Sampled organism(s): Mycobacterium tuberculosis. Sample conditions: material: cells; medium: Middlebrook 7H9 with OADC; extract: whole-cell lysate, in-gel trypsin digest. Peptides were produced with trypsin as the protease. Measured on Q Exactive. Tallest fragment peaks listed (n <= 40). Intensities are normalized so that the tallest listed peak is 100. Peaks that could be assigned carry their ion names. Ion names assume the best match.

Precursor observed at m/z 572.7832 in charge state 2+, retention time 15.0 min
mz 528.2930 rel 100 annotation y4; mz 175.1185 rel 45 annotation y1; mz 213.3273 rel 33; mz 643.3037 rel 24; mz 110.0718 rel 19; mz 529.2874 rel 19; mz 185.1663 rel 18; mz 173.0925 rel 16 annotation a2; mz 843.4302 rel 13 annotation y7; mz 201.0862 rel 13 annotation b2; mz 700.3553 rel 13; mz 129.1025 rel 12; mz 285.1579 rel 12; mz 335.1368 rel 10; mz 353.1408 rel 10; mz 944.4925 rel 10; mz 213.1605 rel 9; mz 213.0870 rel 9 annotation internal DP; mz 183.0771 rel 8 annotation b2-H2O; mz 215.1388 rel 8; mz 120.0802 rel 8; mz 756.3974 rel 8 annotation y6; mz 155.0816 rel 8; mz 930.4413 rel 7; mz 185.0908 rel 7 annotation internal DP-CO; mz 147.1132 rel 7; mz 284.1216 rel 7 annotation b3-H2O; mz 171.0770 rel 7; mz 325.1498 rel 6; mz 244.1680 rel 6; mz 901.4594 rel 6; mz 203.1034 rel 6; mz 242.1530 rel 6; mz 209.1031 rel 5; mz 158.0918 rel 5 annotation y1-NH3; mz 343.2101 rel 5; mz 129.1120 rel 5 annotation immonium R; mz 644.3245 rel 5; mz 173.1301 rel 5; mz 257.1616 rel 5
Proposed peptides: {"EATSIDPQQR": "confident"}
Modified residues: none; Molecular formula: C46H77N15O19; Theoretical neutral mass: 1143.5520 Da; Precursor mass error: -0.1 ppm; Intensity explained: 45%; Bond coverage: 5 of 9; Protein: Mycocerosate synthase (mas, A0ABD4Q2W2); Organism: Mycobacterium tuberculosis; Residues the ladder does not order: E1-A2, I5-D6, P7-Q9